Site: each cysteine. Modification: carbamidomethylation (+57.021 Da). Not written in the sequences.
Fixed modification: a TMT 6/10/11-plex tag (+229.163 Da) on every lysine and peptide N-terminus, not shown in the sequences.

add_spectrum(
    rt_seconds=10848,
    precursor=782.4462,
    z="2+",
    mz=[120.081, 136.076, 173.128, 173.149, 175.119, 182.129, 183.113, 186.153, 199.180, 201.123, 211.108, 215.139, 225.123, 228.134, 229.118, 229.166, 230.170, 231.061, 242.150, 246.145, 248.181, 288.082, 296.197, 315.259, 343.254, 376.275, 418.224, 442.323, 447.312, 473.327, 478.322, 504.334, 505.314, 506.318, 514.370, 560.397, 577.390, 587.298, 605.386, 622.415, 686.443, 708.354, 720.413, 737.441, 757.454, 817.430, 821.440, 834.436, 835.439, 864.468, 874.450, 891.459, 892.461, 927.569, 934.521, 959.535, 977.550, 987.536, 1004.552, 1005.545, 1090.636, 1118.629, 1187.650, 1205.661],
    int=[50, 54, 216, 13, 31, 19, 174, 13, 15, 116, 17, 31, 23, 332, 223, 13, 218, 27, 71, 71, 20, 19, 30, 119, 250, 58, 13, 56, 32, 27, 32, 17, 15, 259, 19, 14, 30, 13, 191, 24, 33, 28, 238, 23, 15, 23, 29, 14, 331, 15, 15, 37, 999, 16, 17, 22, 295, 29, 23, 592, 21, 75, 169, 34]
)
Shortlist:
#1 IYVDDGLISLQV, probability 99%
Calculated mass: 1562.8759 Da
Precursor error: +1.3 ppm
Cleavages seen: 10 of 11
Protein: Pyruvate kinase PKM (PKM, P14618)
Position in protein: 174-185
Protein's organism: Homo sapiens
Precursor neutral mass: 1562.878 Da
Order not fixed by the main ion series: Q11-V12
Interpreted peaks: 136.076 = Imm-Y | 173.128 = internal IS-CO | 183.113 = internal IS-H2O | 201.123 = internal IS | 228.134 = y2-H2O | 229.118 = y2-NH3 | 230.170 = whole tag | 231.061 = internal DD | 242.150 = internal LQ | 246.145 = y2 | 288.082 = internal DDG | 315.259 = a1 | 343.254 = b1 | 478.322 = a2 | 506.318 = b2 | 577.390 = a3 | 605.386 = b3 | 720.413 = b4 | 817.430 = b5-H2O | 835.439 = b5 | 864.468 = a6 | 874.450 = b6-H2O | 892.461 = b6 | 977.550 = a7 | 987.536 = b7-H2O | 1005.545 = b7 | 1090.636 = a8 | 1118.629 = b8 | 1187.650 = b9-H2O | 1205.661 = b9

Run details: The sample was prepared from Homo sapiens. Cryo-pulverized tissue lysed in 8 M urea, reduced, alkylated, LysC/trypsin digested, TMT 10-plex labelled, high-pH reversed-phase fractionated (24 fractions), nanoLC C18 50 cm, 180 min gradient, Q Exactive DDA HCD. Sample conditions: material: lung tissue; clinical group: never-smoker lung adenocarcinoma without EGFR or ALK alteration; extract: tryptic peptides, high-pH reversed-phase fraction, global proteome; fraction: 20. Proteolysis was carried out with trypsin. Acquisition details: instrument Q Exactive, fragmentation HCD.